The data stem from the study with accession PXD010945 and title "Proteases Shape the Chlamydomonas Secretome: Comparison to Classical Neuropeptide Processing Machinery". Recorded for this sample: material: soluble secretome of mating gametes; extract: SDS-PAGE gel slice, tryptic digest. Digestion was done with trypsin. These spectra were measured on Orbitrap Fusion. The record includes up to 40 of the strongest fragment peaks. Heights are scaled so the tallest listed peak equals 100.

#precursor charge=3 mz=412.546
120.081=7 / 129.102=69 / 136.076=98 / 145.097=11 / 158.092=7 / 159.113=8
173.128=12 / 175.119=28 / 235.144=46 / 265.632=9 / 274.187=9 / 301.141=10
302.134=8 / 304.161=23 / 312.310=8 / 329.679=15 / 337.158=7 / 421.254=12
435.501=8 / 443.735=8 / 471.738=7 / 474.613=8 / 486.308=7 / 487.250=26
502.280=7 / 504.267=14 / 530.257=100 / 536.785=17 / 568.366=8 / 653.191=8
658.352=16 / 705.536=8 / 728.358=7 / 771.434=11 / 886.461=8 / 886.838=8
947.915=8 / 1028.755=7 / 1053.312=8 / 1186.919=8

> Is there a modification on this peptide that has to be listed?
No.

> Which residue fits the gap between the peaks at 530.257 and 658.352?
Here the gap is 128.095, a match for lysine (K) with its residue mass of 128.095.

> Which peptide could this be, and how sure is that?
{"YVSDLKPEER": "99%"}

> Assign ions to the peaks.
{"136.08": "imm. Y", "158.09": "y1-NH3", "175.12": "y1", "235.14": "a2", "265.63": "y4++", "302.13": "internal VSD", "304.16": "y2", "329.68": "y5++", "443.74": "y7++", "487.25": "y8++", "530.26": "y4", "536.79": "y9++", "658.35": "y5", "771.43": "y6", "886.46": "y7"}

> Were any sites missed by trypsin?
No missed cleavages.